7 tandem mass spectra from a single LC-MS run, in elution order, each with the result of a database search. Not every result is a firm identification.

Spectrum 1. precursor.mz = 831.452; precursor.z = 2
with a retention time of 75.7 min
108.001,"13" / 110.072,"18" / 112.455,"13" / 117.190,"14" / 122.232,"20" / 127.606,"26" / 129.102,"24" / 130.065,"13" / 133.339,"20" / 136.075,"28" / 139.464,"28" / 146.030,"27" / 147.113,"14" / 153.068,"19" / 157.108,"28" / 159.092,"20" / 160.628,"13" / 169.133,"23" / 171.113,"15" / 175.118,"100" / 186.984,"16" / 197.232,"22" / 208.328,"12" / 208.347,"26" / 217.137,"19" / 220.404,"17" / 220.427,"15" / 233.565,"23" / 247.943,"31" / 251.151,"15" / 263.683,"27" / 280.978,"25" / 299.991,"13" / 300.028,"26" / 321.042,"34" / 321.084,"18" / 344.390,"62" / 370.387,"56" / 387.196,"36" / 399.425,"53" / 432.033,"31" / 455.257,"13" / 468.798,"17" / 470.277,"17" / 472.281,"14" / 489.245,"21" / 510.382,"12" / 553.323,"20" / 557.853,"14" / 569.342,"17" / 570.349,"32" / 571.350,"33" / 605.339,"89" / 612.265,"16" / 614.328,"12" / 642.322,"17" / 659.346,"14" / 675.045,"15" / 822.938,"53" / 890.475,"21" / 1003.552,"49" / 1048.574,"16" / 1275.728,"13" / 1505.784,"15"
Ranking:
1. RTENLYILPASQTR (high, 90%)
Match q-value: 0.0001 | From protein: Septum site-determining protein MinD (minD, P0AEZ5)
Fragment ions:
108.001,"13" none / 110.072,"18" none / 112.455,"13" none / 117.190,"14" none / 122.232,"20" none / 127.606,"26" none / 129.102,"24" none / 130.065,"13" none / 133.339,"20" none / 136.075,"28" imm Y / 139.464,"28" none / 146.030,"27" none / 147.113,"14" none / 153.068,"19" none / 157.108,"28" y1-H2O / 159.092,"20" none / 160.628,"13" none / 169.133,"23" none / 171.113,"15" none / 175.118,"100" y1 / 186.984,"16" none / 197.232,"22" none / 208.328,"12" none / 208.347,"26" none / 217.137,"19" none / 220.404,"17" none / 220.427,"15" none / 233.565,"23" none / 247.943,"31" none / 251.151,"15" none / 263.683,"27" none / 280.978,"25" none / 299.991,"13" none / 300.028,"26" none / 321.042,"34" none / 321.084,"18" none / 344.390,"62" none / 370.387,"56" none / 387.196,"36" b3 / 399.425,"53" none / 432.033,"31" none / 455.257,"13" none / 468.798,"17" none / 470.277,"17" none / 472.281,"14" none / 489.245,"21" none / 510.382,"12" none / 553.323,"20" none / 557.853,"14" none / 569.342,"17" none / 570.349,"32" none / 571.350,"33" none / 605.339,"89" none / 612.265,"16" none / 614.328,"12" b5 / 642.322,"17" y6-NH3 / 659.346,"14" y6 / 675.045,"15" none / 822.938,"53" precursor-NH3^2+ / 890.475,"21" b7 / 1003.552,"49" b8 / 1048.574,"16" y9 / 1275.728,"13" none / 1505.784,"15" y13

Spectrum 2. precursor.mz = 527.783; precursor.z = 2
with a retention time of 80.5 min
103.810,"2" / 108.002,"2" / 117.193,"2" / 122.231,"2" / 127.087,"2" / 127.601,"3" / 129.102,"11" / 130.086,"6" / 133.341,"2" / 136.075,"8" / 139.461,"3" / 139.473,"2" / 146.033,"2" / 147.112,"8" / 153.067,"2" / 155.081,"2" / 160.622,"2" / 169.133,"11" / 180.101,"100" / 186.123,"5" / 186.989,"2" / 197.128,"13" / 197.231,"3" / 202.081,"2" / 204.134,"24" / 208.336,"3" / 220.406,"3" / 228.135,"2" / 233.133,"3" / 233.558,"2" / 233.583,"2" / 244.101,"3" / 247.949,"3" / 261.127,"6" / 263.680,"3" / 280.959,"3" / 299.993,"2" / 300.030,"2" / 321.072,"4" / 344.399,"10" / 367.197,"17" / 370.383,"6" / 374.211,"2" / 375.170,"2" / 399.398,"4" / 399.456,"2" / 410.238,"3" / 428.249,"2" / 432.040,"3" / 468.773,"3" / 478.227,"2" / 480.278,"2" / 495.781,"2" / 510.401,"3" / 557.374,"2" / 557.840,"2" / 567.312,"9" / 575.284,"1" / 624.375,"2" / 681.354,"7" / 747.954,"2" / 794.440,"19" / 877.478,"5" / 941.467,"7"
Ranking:
1. LM[Oxidation]LNSLYGK (very high, 99%)
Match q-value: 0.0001 | From protein: DNA polymerase (2, P03680)
Fragment ions:
103.810,"2" none / 108.002,"2" none / 117.193,"2" none / 122.231,"2" none / 127.087,"2" none / 127.601,"3" none / 129.102,"11" y1-H2O / 130.086,"6" y1-NH3 / 133.341,"2" none / 136.075,"8" imm Y / 139.461,"3" none / 139.473,"2" none / 146.033,"2" none / 147.112,"8" y1 / 153.067,"2" none / 155.081,"2" none / 160.622,"2" none / 169.133,"11" none / 180.101,"100" none / 186.123,"5" y2-H2O / 186.989,"2" none / 197.128,"13" b2-CH4SO / 197.231,"3" none / 202.081,"2" none / 204.134,"24" y2 / 208.336,"3" none / 220.406,"3" none / 228.135,"2" none / 233.133,"3" a2 / 233.558,"2" none / 233.583,"2" none / 244.101,"3" none / 247.949,"3" none / 261.127,"6" b2 / 263.680,"3" none / 280.959,"3" none / 299.993,"2" none / 300.030,"2" none / 321.072,"4" none / 344.399,"10" none / 367.197,"17" y3 / 370.383,"6" none / 374.211,"2" b3 / 375.170,"2" M[Oxidation]LN internal / 399.398,"4" none / 399.456,"2" none / 410.238,"3" none / 428.249,"2" LNSL internal / 432.040,"3" none / 468.773,"3" none / 478.227,"2" NSLY internal / 480.278,"2" y4 / 495.781,"2" precursor-CH4SO^2+ / 510.401,"3" none / 557.374,"2" none / 557.840,"2" none / 567.312,"9" y5 / 575.284,"1" b5 / 624.375,"2" none / 681.354,"7" y6 / 747.954,"2" none / 794.440,"19" y7 / 877.478,"5" y8-CH4SO / 941.467,"7" y8

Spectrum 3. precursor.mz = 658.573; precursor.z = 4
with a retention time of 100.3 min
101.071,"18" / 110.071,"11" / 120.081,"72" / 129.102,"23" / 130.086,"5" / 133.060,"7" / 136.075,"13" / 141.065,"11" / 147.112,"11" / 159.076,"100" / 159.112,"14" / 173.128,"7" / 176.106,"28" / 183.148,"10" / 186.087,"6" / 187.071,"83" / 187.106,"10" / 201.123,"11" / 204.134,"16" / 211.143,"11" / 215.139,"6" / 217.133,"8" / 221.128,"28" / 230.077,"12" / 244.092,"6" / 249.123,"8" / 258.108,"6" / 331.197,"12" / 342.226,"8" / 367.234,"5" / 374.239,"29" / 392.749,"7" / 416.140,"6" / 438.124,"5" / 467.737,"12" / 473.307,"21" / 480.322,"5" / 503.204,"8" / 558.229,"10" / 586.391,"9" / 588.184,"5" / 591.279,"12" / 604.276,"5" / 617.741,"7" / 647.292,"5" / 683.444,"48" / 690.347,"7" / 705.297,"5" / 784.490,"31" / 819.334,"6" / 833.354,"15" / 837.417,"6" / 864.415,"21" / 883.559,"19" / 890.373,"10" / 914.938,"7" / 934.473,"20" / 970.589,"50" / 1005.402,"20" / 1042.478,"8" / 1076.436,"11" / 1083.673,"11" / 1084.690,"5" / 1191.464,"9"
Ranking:
1. DAAYHFQGDADNDQLSVTPLVGLGK (very high, 99%)
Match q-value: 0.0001 | From protein: CDP-diacylglycerol--serine O-phosphatidyltransferase PssA (pssA, P23830)
Fragment ions:
101.071,"18" imm Q / 110.071,"11" imm H / 120.081,"72" imm F / 129.102,"23" y1-H2O / 130.086,"5" y1-NH3 / 133.060,"7" none / 136.075,"13" imm Y / 141.065,"11" none / 147.112,"11" y1 / 159.076,"100" a2 / 159.112,"14" y3^2+ / 173.128,"7" LS-CO internal / 176.106,"28" none / 183.148,"10" PL-CO internal / 186.087,"6" QG internal / 187.071,"83" b2 / 187.106,"10" y2-NH3 / 201.123,"11" LS internal / 204.134,"16" y2 / 211.143,"11" PL internal / 215.139,"6" none / 217.133,"8" none / 221.128,"28" none / 230.077,"12" DN internal / 244.092,"6" DQ internal / 249.123,"8" none / 258.108,"6" b3 / 331.197,"12" none / 342.226,"8" y7^2+ / 367.234,"5" PLVG internal / 374.239,"29" y4 / 392.749,"7" y8^2+ / 416.140,"6" DADN internal / 438.124,"5" none / 467.737,"12" none / 473.307,"21" y5 / 480.322,"5" none / 503.204,"8" b9^2+ / 558.229,"10" b5 / 586.391,"9" y6 / 588.184,"5" none / 591.279,"12" none / 604.276,"5" none / 617.741,"7" none / 647.292,"5" none / 683.444,"48" y7 / 690.347,"7" none / 705.297,"5" b6 / 784.490,"31" y8 / 819.334,"6" none / 833.354,"15" b7 / 837.417,"6" none / 864.415,"21" none / 883.559,"19" y9 / 890.373,"10" b8 / 914.938,"7" none / 934.473,"20" none / 970.589,"50" y10 / 1005.402,"20" b9 / 1042.478,"8" none / 1076.436,"11" b10 / 1083.673,"11" y11 / 1084.690,"5" none / 1191.464,"9" b11

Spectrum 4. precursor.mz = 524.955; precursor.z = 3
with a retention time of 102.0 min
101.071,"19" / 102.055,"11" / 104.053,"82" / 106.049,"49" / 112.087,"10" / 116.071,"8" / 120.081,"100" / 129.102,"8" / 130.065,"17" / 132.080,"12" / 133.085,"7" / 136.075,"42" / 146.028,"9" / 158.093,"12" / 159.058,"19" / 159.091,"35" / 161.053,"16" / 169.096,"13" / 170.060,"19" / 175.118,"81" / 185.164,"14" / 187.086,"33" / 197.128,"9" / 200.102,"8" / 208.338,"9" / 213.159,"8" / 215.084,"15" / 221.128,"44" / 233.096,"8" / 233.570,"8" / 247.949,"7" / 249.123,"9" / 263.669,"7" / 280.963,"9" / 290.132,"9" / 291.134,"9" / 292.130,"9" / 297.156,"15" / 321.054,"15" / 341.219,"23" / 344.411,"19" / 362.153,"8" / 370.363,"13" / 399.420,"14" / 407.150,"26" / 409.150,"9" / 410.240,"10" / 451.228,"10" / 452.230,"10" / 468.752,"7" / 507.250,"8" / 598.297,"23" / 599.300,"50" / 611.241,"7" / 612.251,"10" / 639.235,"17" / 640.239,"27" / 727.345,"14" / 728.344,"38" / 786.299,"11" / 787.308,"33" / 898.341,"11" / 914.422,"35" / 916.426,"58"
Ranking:
1. TFLVEIGTEELPPK (low, 60%)
Fragment ions:
101.071,"19" none / 102.055,"11" imm E / 104.053,"82" none / 106.049,"49" none / 112.087,"10" none / 116.071,"8" none / 120.081,"100" imm F / 129.102,"8" y1-H2O / 130.065,"17" none / 132.080,"12" none / 133.085,"7" none / 136.075,"42" none / 146.028,"9" none / 158.093,"12" none / 159.058,"19" none / 159.091,"35" none / 161.053,"16" none / 169.096,"13" none / 170.060,"19" none / 175.118,"81" none / 185.164,"14" none / 187.086,"33" none / 197.128,"9" none / 200.102,"8" none / 208.338,"9" none / 213.159,"8" none / 215.084,"15" none / 221.128,"44" a2 / 233.096,"8" none / 233.570,"8" none / 247.949,"7" none / 249.123,"9" b2 / 263.669,"7" none / 280.963,"9" none / 290.132,"9" none / 291.134,"9" none / 292.130,"9" none / 297.156,"15" none / 321.054,"15" none / 341.219,"23" y3 / 344.411,"19" none / 362.153,"8" none / 370.363,"13" none / 399.420,"14" none / 407.150,"26" none / 409.150,"9" none / 410.240,"10" none / 451.228,"10" none / 452.230,"10" none / 468.752,"7" none / 507.250,"8" none / 598.297,"23" none / 599.300,"50" none / 611.241,"7" none / 612.251,"10" none / 639.235,"17" none / 640.239,"27" none / 727.345,"14" none / 728.344,"38" none / 786.299,"11" none / 787.308,"33" none / 898.341,"11" none / 914.422,"35" none / 916.426,"58" none

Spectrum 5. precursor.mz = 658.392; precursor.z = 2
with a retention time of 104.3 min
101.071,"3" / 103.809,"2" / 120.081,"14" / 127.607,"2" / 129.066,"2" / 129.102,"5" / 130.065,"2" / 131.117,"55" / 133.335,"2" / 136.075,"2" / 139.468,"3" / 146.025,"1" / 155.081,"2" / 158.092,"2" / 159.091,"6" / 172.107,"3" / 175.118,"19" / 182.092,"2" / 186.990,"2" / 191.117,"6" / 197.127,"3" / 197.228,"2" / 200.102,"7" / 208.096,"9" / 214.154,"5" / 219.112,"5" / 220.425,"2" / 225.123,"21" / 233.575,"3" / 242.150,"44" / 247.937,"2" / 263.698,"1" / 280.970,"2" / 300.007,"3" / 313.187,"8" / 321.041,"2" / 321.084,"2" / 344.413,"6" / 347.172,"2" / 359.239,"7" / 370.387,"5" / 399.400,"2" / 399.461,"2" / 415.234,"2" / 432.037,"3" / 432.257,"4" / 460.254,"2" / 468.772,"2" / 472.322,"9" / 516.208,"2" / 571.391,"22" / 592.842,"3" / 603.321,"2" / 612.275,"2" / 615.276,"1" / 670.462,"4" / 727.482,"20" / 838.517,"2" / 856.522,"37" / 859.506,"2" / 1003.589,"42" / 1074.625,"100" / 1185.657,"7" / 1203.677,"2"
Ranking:
1. LQAFEGVVIAIR (very high, 99%)
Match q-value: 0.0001 | From protein: Large ribosomal subunit protein bL19 (rplS, P0A7K8)
Fragment ions:
101.071,"3" imm Q / 103.809,"2" none / 120.081,"14" imm F / 127.607,"2" none / 129.066,"2" none / 129.102,"5" none / 130.065,"2" none / 131.117,"55" none / 133.335,"2" none / 136.075,"2" none / 139.468,"3" none / 146.025,"1" none / 155.081,"2" none / 158.092,"2" y1-NH3 / 159.091,"6" none / 172.107,"3" QA-CO internal / 175.118,"19" y1 / 182.092,"2" none / 186.990,"2" none / 191.117,"6" AF-CO internal / 197.127,"3" none / 197.228,"2" none / 200.102,"7" QA internal / 208.096,"9" none / 214.154,"5" a2 / 219.112,"5" AF internal / 220.425,"2" none / 225.123,"21" b2-NH3 / 233.575,"3" none / 242.150,"44" b2 / 247.937,"2" none / 263.698,"1" none / 280.970,"2" none / 300.007,"3" none / 313.187,"8" b3 / 321.041,"2" none / 321.084,"2" none / 344.413,"6" none / 347.172,"2" QAF internal / 359.239,"7" y3 / 370.387,"5" none / 399.400,"2" none / 399.461,"2" none / 415.234,"2" none / 432.037,"3" none / 432.257,"4" a4 / 460.254,"2" b4 / 468.772,"2" none / 472.322,"9" y4 / 516.208,"2" none / 571.391,"22" y5 / 592.842,"3" y11-H2O^2+ / 603.321,"2" none / 612.275,"2" none / 615.276,"1" none / 670.462,"4" y6 / 727.482,"20" y7 / 838.517,"2" y8-H2O / 856.522,"37" y8 / 859.506,"2" none / 1003.589,"42" y9 / 1074.625,"100" y10 / 1185.657,"7" y11-NH3 / 1203.677,"2" none

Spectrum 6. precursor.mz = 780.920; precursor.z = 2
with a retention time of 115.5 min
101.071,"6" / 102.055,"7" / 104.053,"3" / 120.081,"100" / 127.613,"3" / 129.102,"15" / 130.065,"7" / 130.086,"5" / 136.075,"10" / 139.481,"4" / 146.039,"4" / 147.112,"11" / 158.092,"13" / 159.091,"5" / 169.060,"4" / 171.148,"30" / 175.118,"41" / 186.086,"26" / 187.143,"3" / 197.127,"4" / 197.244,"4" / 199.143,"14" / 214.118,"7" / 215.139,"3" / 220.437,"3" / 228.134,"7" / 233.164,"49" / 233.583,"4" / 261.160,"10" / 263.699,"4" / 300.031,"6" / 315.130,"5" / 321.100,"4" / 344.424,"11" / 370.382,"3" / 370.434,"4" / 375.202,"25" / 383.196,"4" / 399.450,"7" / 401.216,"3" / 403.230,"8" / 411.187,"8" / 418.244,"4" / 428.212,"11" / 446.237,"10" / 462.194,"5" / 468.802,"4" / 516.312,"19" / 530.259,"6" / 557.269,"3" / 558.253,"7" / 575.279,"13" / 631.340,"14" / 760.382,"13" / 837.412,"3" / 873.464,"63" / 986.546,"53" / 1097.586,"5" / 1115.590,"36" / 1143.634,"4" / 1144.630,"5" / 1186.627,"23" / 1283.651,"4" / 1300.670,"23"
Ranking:
1. FLNAEIIEDILDR (very high, 99%)
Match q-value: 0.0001 | From protein: Aspartate--tRNA ligase (aspS, P21889)
Fragment ions:
101.071,"6" none / 102.055,"7" imm E / 104.053,"3" none / 120.081,"100" imm F / 127.613,"3" none / 129.102,"15" none / 130.065,"7" none / 130.086,"5" none / 136.075,"10" none / 139.481,"4" none / 146.039,"4" none / 147.112,"11" none / 158.092,"13" y1-NH3 / 159.091,"5" none / 169.060,"4" none / 171.148,"30" none / 175.118,"41" y1 / 186.086,"26" NA internal / 187.143,"3" none / 197.127,"4" none / 197.244,"4" none / 199.143,"14" none / 214.118,"7" none / 215.139,"3" none / 220.437,"3" none / 228.134,"7" LN internal / 233.164,"49" a2 / 233.583,"4" none / 261.160,"10" b2 / 263.699,"4" none / 300.031,"6" none / 315.130,"5" NAE internal / 321.100,"4" none / 344.424,"11" none / 370.382,"3" none / 370.434,"4" none / 375.202,"25" b3 / 383.196,"4" none / 399.450,"7" none / 401.216,"3" none / 403.230,"8" y3 / 411.187,"8" none / 418.244,"4" a4 / 428.212,"11" LNAE internal / 446.237,"10" b4 / 462.194,"5" none / 468.802,"4" none / 516.312,"19" y4 / 530.259,"6" none / 557.269,"3" b5-H2O / 558.253,"7" b5-NH3 / 575.279,"13" b5 / 631.340,"14" y5 / 760.382,"13" y6 / 837.412,"3" none / 873.464,"63" y7 / 986.546,"53" y8 / 1097.586,"5" y9-H2O / 1115.590,"36" y9 / 1143.634,"4" none / 1144.630,"5" none / 1186.627,"23" y10 / 1283.651,"4" y11-NH3 / 1300.670,"23" y11

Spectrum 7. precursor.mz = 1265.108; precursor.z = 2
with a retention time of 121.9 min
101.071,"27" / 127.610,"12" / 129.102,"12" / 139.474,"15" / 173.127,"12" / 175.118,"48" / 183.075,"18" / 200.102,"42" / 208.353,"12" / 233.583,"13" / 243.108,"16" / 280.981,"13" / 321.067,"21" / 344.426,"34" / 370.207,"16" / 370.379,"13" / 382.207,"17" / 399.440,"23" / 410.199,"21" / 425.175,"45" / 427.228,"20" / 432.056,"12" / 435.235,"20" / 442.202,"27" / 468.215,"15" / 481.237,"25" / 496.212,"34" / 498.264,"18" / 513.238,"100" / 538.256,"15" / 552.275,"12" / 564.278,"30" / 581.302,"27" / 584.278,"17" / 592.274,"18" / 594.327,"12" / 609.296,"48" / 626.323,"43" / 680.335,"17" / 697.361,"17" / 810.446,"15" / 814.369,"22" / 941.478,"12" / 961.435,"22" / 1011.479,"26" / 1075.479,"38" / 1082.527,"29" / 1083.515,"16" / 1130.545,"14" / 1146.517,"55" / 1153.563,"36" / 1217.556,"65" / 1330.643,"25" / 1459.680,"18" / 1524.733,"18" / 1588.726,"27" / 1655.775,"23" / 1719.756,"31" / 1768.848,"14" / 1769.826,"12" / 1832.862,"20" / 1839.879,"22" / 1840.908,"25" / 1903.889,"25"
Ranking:
1. AQQNAIALMEEIAANFSYEM[Oxidation]IR (very high, 99%)
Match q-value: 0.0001 | From protein: Glycerol-3-phosphate acyltransferase (plsB, P58130)
Fragment ions:
101.071,"27" imm Q / 127.610,"12" none / 129.102,"12" none / 139.474,"15" none / 173.127,"12" none / 175.118,"48" y1 / 183.075,"18" b2-NH3 / 200.102,"42" b2 / 208.353,"12" none / 233.583,"13" none / 243.108,"16" QN internal / 280.981,"13" none / 321.067,"21" none / 344.426,"34" none / 370.207,"16" NAIA internal / 370.379,"13" none / 382.207,"17" none / 399.440,"23" none / 410.199,"21" none / 425.175,"45" b4-NH3 / 427.228,"20" QNAI internal / 432.056,"12" none / 435.235,"20" y3 / 442.202,"27" b4 / 468.215,"15" none / 481.237,"25" none / 496.212,"34" b5-NH3 / 498.264,"18" none / 513.238,"100" b5 / 538.256,"15" none / 552.275,"12" none / 564.278,"30" y4 / 581.302,"27" none / 584.278,"17" none / 592.274,"18" none / 594.327,"12" none / 609.296,"48" b6-NH3 / 626.323,"43" b6 / 680.335,"17" b7-NH3 / 697.361,"17" b7 / 810.446,"15" b8 / 814.369,"22" y6 / 941.478,"12" b9 / 961.435,"22" y7 / 1011.479,"26" y8-CH4SO / 1075.479,"38" y8 / 1082.527,"29" y9-CH4SO / 1083.515,"16" none / 1130.545,"14" none / 1146.517,"55" y9 / 1153.563,"36" y10-CH4SO / 1217.556,"65" y10 / 1330.643,"25" y11 / 1459.680,"18" y12 / 1524.733,"18" y13-CH4SO / 1588.726,"27" y13 / 1655.775,"23" y14-CH4SO / 1719.756,"31" y14 / 1768.848,"14" y15-CH4SO / 1769.826,"12" none / 1832.862,"20" y15 / 1839.879,"22" y16-CH4SO / 1840.908,"25" none / 1903.889,"25" y16

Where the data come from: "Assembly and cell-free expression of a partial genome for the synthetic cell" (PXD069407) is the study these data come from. Recorded for this sample: material: cell-free expression reaction (PURE system); time: 16 h at 37 °C; extract: tryptic digest. The digesting enzyme was trypsin. The instrument in this experiment was Q Exactive.